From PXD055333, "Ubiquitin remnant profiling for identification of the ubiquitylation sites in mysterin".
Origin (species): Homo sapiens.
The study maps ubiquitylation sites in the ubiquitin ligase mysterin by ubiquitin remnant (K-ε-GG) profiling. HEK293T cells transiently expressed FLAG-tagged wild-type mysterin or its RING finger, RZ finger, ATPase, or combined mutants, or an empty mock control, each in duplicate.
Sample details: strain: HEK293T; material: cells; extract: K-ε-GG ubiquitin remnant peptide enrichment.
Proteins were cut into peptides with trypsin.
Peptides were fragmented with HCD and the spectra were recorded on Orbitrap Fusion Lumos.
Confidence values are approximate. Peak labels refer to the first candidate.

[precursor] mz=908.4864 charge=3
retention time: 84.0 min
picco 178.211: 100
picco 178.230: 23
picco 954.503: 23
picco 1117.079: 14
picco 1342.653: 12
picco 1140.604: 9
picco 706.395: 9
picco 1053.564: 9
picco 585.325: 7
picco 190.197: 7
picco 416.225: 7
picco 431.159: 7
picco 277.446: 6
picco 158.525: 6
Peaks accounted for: 706.40 -> y5; 954.50 -> y7; 1053.56 -> y8; 1140.60 -> y9; 1342.65 -> y11; 585.33 -> b10(2+)
Ranking:
1) LELLIDKTENLVDSSVTFK[+114.0429]TTSR [good]
Modifications: a diglycine remnant of ubiquitin on K19
Molecular formula: C118H199N31O42
Error: -0.6 ppm
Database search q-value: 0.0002
Protein match: Vesicle-associated membrane protein 7 (VAMP7, P51809)
Observed mass: 2722.437 Da
Residues the ladder does not order: L1-N10, L11-V12, D13-S14, T17-F18, K19-R23